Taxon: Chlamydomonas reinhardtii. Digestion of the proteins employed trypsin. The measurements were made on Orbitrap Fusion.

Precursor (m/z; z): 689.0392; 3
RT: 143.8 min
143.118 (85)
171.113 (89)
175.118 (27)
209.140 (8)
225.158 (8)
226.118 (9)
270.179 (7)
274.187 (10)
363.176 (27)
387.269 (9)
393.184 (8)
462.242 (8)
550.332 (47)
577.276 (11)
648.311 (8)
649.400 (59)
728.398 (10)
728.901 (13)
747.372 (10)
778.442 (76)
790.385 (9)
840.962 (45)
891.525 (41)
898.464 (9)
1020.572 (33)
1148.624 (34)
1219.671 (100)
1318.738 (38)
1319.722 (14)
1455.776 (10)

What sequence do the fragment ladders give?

From precursor m/z 689.0392 and charge 3+, the neutral mass comes to 2064.096 Da.

With water plus a proton (19.018) as the starting point, the y ladder from the C-terminus reads:
y1 175.118: +156.100 = R
y2 274.187: +99.069 = V
y3 387.269: +113.082 = L/I
y4 550.332: +163.063 = Y
y5 649.400: +99.068 = V
y6 778.442: +129.042 = E
y7 891.525: +113.083 = L/I
y8 1020.572: +129.047 = E
y9 1148.624: +128.052 = Q
y10 1219.671: +71.047 = A
y11 1318.738: +99.067 = V
Spacing between the final y ion and MH+: 746.37 = unidentified residues

b series, reading in from the N-terminus, initial value a proton (1.007):
b2 171.113: +170.106 = a gap that fits A + V, or G + L/I (order open)
b3 270.179: +99.066 = V
b? 747.372: +477.193 = unidentified residues

From these steps alone: {170.106}V{477.193}VAQELEVYLVR. Each L may be isoleucine.

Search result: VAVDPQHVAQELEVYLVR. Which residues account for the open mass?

VA weighs 170.106, for the gap of 170.106.
DPQH weighs 477.197, for the gap of 477.193.
Its calculated mass is 2064.100 Da, and the precursor gives 2064.096.

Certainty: 0.99
Peak labels: 175.118 (y1), 274.187 (y2), 387.269 (y3), 550.332 (y4), 649.400 (y5), 778.442 (y6), 891.525 (y7), 1020.572 (y8), 1148.624 (y9), 1219.671 (y10), 1318.738 (y11), 1455.776 (y12), 728.398 (y12²⁺), 840.962 (y14²⁺), 898.464 (y15²⁺), 171.113 (b2), 270.179 (b3), 747.372 (b7), 143.118 (a2), 226.118 (int(PQ)), 363.176 (int(PQH)), 462.242 (int(PQHV)), 728.901 (y12²⁺+i)